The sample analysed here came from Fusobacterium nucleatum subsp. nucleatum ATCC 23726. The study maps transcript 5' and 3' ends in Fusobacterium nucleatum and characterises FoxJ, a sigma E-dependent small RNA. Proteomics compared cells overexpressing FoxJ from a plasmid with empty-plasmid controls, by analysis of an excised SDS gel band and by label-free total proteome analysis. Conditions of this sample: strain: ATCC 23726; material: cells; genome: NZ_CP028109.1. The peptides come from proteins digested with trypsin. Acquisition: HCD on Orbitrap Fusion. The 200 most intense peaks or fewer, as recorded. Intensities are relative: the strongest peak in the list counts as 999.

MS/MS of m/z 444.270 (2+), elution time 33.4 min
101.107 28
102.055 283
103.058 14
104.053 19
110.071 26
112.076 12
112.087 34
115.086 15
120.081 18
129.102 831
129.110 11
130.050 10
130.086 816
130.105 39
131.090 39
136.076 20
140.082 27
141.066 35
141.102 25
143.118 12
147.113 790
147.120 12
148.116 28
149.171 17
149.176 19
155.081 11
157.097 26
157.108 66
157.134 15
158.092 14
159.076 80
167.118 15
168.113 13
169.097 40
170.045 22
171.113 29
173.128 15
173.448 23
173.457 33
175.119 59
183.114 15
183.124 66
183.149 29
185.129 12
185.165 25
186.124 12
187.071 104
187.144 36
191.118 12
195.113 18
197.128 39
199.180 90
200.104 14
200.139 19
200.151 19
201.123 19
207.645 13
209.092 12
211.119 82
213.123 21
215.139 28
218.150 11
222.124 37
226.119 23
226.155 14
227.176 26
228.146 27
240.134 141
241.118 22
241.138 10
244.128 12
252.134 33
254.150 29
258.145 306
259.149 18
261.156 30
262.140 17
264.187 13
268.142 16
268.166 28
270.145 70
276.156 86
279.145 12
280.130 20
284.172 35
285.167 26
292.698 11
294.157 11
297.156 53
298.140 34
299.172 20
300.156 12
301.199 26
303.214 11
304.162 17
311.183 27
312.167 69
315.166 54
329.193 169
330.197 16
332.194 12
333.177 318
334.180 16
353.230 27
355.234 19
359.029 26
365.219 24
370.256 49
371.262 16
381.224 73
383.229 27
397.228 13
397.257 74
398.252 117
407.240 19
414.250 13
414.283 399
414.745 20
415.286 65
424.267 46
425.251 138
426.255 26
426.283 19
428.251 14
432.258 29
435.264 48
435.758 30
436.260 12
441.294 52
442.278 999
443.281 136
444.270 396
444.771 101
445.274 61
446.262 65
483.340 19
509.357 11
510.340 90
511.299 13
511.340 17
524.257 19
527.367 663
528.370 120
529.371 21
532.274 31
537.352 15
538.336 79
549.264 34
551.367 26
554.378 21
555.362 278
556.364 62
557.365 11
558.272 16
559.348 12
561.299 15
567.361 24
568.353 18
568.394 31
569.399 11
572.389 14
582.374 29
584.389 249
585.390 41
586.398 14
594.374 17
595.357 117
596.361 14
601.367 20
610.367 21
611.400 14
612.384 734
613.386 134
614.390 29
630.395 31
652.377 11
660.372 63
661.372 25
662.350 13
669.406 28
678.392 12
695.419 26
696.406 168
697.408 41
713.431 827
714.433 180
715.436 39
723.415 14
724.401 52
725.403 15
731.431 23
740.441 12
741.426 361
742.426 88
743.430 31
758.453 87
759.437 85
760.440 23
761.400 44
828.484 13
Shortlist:
  RATLIGEK, probability 99%
Modified residues: none
Molecular formula: C38H70N12O12
Calculated monoisotopic mass: 886.5236 Da
Explained intensity: 76%
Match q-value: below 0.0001
From protein: Peptidase, S41 family (ctpA, D5RD53)
Protein's organism: Fusobacterium nucleatum
Measured neutral mass: 886.525 Da
Peak labels: imm. K (101.107), imm. E (102.055), imm. E+i (103.058), imm. R-NH3 (112.087), y1-H2O (129.102), y1-NH3 (130.086), y1-NH3+i (131.090), internal IG-CO (143.118), y1 (147.113), y1+i (148.116), internal GE-CO (159.076), internal IG (171.113), internal GE (187.071), internal TL-CO (187.144), internal TL-H2O (197.128), internal LI-CO (199.180), a2 (200.151), b2-NH3 (211.119), internal TL (215.139), internal LI (227.176), b2 (228.146), y2-H2O (258.145), y2-H2O+i (259.149), y2 (276.156), internal IGE (300.156), a3 (301.199), b3-H2O (311.183), b3-NH3 (312.167), y3-H2O (315.166), b3 (329.193), b3+i (330.197), y3 (333.177), y3+i (334.180), a4 (414.283), a4+i (415.286), b4-H2O (424.267), b4-NH3 (425.251), b4-NH3+i (426.255), y4-H2O (428.251), precursor-H2O²⁺ (435.264), precursor-NH3²⁺ (435.758), precursor-NH3²⁺+i (436.260), b4 (442.278), b4+i (443.281), precursor²⁺ (444.270), precursor²⁺+i (444.771), precursor²⁺+2i (445.274), y4 (446.262), a5 (527.367), a5+i (528.370), a5+2i (529.371), b5-H2O (537.352), b5-NH3 (538.336), b5 (555.362), b5+i (556.364), b5+2i (557.365), y5 (559.348), a6 (584.389), a6+i (585.390), a6+2i (586.398), b6-H2O (594.374), b6-NH3 (595.357), b6-NH3+i (596.361), b6 (612.384), b6+i (613.386), b6+2i (614.390), a7 (713.431), a7+i (714.433), a7+2i (715.436), b7-H2O (723.415), b7-NH3 (724.401), b7-NH3+i (725.403), y7 (731.431), b7 (741.426), b7+i (742.426), b7+2i (743.430)